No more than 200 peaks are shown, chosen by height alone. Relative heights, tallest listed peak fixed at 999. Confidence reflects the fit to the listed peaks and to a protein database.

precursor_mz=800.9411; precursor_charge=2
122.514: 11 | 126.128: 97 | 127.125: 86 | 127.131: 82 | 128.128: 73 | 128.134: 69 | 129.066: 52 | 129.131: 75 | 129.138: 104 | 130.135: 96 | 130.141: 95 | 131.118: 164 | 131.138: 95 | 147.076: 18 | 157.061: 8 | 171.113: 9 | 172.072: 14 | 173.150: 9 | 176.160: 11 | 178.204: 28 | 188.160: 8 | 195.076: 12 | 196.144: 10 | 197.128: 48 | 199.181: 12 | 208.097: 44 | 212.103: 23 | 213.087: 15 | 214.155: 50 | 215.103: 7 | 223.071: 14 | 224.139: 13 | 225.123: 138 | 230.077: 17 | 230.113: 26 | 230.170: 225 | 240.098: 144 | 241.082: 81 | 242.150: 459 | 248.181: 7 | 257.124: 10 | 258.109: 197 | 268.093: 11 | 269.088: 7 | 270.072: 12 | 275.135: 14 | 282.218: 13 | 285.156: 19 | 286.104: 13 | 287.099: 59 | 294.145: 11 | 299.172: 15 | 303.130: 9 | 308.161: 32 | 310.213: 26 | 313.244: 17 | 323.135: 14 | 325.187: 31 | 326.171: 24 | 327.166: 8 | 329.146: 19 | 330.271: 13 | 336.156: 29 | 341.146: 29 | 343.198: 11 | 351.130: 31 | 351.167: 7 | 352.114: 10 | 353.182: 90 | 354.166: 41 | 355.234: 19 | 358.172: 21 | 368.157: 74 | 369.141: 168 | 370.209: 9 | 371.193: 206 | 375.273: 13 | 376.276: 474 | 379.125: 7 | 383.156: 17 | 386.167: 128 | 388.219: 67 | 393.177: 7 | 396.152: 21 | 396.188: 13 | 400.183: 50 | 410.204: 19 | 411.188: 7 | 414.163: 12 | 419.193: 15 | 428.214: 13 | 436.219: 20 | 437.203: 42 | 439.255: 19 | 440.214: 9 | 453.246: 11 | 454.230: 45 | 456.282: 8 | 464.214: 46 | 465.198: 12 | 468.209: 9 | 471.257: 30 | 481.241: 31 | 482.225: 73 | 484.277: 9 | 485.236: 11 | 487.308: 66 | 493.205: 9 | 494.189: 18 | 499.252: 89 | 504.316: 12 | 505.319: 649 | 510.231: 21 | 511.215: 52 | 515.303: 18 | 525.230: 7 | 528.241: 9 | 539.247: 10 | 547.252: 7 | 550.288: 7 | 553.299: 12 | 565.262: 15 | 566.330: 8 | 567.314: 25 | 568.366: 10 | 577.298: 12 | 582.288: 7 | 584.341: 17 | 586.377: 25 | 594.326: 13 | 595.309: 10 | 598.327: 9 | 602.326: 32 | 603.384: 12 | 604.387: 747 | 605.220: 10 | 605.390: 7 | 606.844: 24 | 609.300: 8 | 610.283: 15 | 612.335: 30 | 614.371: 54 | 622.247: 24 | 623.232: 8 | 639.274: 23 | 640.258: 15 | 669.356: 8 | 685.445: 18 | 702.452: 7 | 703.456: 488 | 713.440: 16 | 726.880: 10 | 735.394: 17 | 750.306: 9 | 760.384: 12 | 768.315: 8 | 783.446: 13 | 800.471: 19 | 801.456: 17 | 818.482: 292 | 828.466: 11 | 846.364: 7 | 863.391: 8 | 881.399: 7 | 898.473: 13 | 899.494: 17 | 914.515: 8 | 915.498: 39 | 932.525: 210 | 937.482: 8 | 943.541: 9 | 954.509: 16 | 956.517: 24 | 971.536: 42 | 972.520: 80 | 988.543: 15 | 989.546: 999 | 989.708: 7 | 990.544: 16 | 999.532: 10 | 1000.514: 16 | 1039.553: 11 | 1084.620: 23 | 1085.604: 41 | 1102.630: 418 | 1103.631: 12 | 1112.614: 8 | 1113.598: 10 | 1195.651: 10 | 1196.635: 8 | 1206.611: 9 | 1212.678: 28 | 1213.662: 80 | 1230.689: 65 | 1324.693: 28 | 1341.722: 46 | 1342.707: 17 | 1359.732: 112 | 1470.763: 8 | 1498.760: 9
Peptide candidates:
1. LQEQLGNDVVEK[TMT6plex], 0.99
Chemical formula: C66[13C]4H118N17[15N]O24
Calculated mass: 1599.8671 Da
Precursor error: +0.3 ppm
Precursor neutral mass: 1599.868 Da
Residues whose order the peaks leave open: L1-Q2
Explained peaks: 989.546 = y7; 604.387 = y3; 505.319 = y2; 703.456 = y4; 376.276 = y1; 242.150 = b2; 1102.630 = y8; 818.482 = y5; 230.170 = whole tag; 932.525 = y6; 371.193 = b3; 258.109 = internal QE; 240.098 = internal QE-H2O; 225.123 = b2-NH3; 386.167 = internal QEQ; 1359.732 = y10; 129.138 = reporter ion; 126.128 = reporter ion; 130.135 = reporter ion; 130.141 = reporter ion; 131.138 = reporter ion; 353.182 = b3-H2O; 499.252 = b4; 127.125 = reporter ion; 127.131 = reporter ion; 1213.662 = y9-NH3; 972.520 = y7-NH3; 129.131 = reporter ion; 368.157 = internal QEQ-H2O; 128.128 = reporter ion; 482.225 = b4-NH3; 128.134 = reporter ion; 487.308 = y2-H2O; 1230.689 = y9; 287.099 = internal GND; 400.183 = internal LGND; 214.155 = a2; 1341.722 = y10-H2O; 971.536 = y7-H2O; 354.166 = b3-NH3; 1085.604 = y8-NH3; 915.498 = y6-NH3; 481.241 = b4-H2O; 471.257 = a4; 612.335 = b5; 1212.678 = y9-H2O; 230.113 = internal QE-CO; 586.377 = y3-H2O; 606.844 = y9-H2O(2+); 1084.620 = y8-H2O; 329.146 = internal NDV; 285.156 = internal LGN; 685.445 = y4-H2O; 1342.707 = y10-NH3; 735.394 = y11-H2O(2+); 230.077 = internal ND; 584.341 = a5; 990.544 = y7 isotope; 299.172 = internal QLG; 172.072 = internal GN; 224.139 = b2-H2O; 594.326 = b5-H2O; 428.214 = internal EQLG; 1103.631 = y8 isotope; 343.198 = a3; 595.309 = b5-NH3; 171.113 = internal LG; 914.515 = y6-H2O; 669.356 = b6; 1470.763 = y11-NH3; 881.399 = b8-NH3; 605.390 = y3 isotope; 215.103 = internal DV

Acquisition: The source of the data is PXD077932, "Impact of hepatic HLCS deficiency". The biological material was derived from Mus musculus. Sample conditions: run type: fraction series; material: liver; genotype: Hlcs floxed; time: 24 h fasted; tmt mix: eGFP-injected control and iCre-injected Hlcs liver knockout; fraction: 7. Digestion enzyme: trypsin. Note that the data were acquired on Orbitrap Fusion Lumos with HCD fragmentation.